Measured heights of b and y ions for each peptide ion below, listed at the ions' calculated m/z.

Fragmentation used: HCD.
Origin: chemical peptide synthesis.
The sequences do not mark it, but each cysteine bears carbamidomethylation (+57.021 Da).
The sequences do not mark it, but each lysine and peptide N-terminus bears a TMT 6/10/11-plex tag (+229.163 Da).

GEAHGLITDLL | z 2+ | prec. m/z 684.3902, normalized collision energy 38
341.180   1000 b5^2 | 397.722   480 b6^2 | 562.301   280 b9^2
681.352   120 b5 | 454.264   110 b7^2 | 487.271   100 b3
624.330   90 b4 | 794.436   90 b6 | 416.234   50 b2
245.186   30 y2 | 504.787   20 b8^2 | 907.520   20 b7
1123.594   10 b9

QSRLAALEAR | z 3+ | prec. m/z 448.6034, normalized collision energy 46
246.156   1000 y2 | 175.119   840 y1 | 358.229   470 b1
630.357   310 y6 | 428.764   270 b6^2 | 445.261   260 b2
559.320   260 y5 | 301.185   230 b3^2 | 393.245   190 b5^2
488.283   160 y4 | 743.441   150 y7 | 375.199   140 y3
585.346   140 b9^2 | 785.483   100 b5 | 485.306   70 b7^2
856.520   60 b6 | 357.727   40 b4^2 | 493.791   20 y9^2
549.827   20 b8^2 | 601.362   20 b3 | 714.446   20 b4

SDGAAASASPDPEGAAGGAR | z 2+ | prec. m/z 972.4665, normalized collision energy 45
785.390   1000 y9 | 432.229   430 b2 | 560.288   430 b4
631.325   340 b5 | 559.295   330 y7 | 175.119   270 y1
489.251   250 b3 | 702.362   200 b6 | 789.394   150 b7
317.202   120 b1 | 431.236   70 y5 | 360.199   60 y4
860.431   60 b8 | 502.273   40 y6 | 947.463   40 b9
246.156   30 y2 | 303.178   30 y3 | 688.337   20 y8
1159.543   20 b11 | 997.470   10 y11

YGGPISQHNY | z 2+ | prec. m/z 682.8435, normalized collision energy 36
932.504   1000 b7 | 507.276   700 b3 | 804.445   610 b6
717.413   560 b5 | 433.183   220 y3 | 393.234   140 b1
450.255   130 b2 | 592.307   120 b9^2 | 604.329   120 b4
535.285   90 b8^2 | 182.081   80 y1 | 972.453   40 y9

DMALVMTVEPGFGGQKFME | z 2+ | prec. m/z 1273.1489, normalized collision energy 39
547.275   1000 b3 | 660.359   880 b4 | 759.427   490 b5
345.197   460 b1 | 476.238   460 b2 | 890.468   190 b6
1326.671   190 y10 | 783.427   100 y4 | 991.515   100 b7
1025.529   80 y7 | 968.507   60 y6 | 1219.626   50 b9
1172.597   40 y8 | 1229.619   40 y9 | 911.486   30 y5
1090.584   20 b8 | 1455.714   20 y11 | 1655.830   10 y13

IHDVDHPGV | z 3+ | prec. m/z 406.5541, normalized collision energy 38
343.254   1000 b1 | 272.160   830 y3 | 595.340   710 b3
809.435   670 b5 | 298.174   620 b3^2 | 240.660   460 b2^2
405.221   430 b5^2 | 480.313   270 b2 | 473.751   180 b6^2
694.409   140 b4 | 175.108   100 y2 | 347.708   60 b4^2
524.246   40 y5 | 118.086   30 y1 | 738.342   30 y7
409.219   20 y4 | 438.204   20 y8^2 | 623.315   20 y6

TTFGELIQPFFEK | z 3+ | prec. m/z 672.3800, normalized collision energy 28
896.508   1000 y5 | 878.482   760 b6 | 448.758   590 y5^2
1119.625   390 b8 | 991.566   380 b7 | 765.398   370 b5
376.276   220 y1 | 652.387   220 y3 | 505.318   200 y2
1024.567   80 y6 | 799.455   70 y4 | 512.787   60 y6^2
579.334   50 b3

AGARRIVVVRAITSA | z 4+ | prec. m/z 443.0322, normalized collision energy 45
177.087   1000 y2 | 436.624   765 b10^3 | 576.382   735 b9^2
384.591   559 b9^3 | 247.828   441 b5^3 | 301.207   441 b1
358.229   412 b2 | 460.303   382 b11^3 | 351.568   353 b8^3
371.238   323 b5^2 | 526.848   323 b8^2 | 429.266   294 b3
477.314   294 b7^2 | 293.187   265 b4^2 | 318.545   235 b7^3
285.522   118 b6^3 | 427.780   88 b6^2 | 654.433   88 b10^2
717.425   88 y7 | 490.307   59 y14^3 | 497.998   59 b12^3
531.681   59 b13^3 | 618.357   59 y6 | 816.494   59 y8
278.135   29 y3

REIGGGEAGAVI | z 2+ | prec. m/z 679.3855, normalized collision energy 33
564.304   1000 b10^2 | 613.838   600 b11^2 | 528.785   350 b9^2
1127.601   130 b10 | 231.170   110 y2 | 464.756   90 b7^2
500.275   50 b8^2 | 132.102   30 y1 | 928.505   30 b7
1056.564   30 b9 | 515.314   20 b2 | 999.542   20 b8
1226.669   20 b11 | 628.398   10 b3

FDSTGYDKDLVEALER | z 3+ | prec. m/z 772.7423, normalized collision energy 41
175.119   1000 y1 | 492.266   610 b2 | 744.375   510 b9^2
488.283   460 y4 | 829.478   410 y7 | 651.385   260 y9^2
377.239   230 b1 | 1015.457   190 b7 | 800.917   160 b10^2
737.367   140 b5 | 914.972   130 b12^2 | 579.298   120 b3
617.325   110 y5 | 680.345   100 b4 | 850.451   100 b11^2
304.162   90 y2 | 417.246   70 y3 | 716.394   70 y6
912.981   70 y14^2 | 944.505   70 y8 | 708.898   60 y10^2
950.491   50 b13^2 | 1071.554   50 b15^2 | 686.861   40 b8^2
818.941   20 y12^2 | 869.465   20 y13^2 | 970.494   20 y15^2
790.430   10 y11^2 | 1301.763   10 y9 | 1416.790   10 y10

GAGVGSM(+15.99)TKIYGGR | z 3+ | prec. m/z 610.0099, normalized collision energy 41
461.787   1000 y6^2 | 175.119   905 y1 | 415.250   548 b3
571.340   476 b5 | 514.319   440 b4 | 452.225   298 y4
287.192   286 b1 | 358.229   262 b2 | 565.309   262 y5
658.372   250 b6 | 289.162   214 y3 | 512.311   202 y7^2
632.360   202 b9^2 | 232.140   95 y2 | 1023.615   60 y7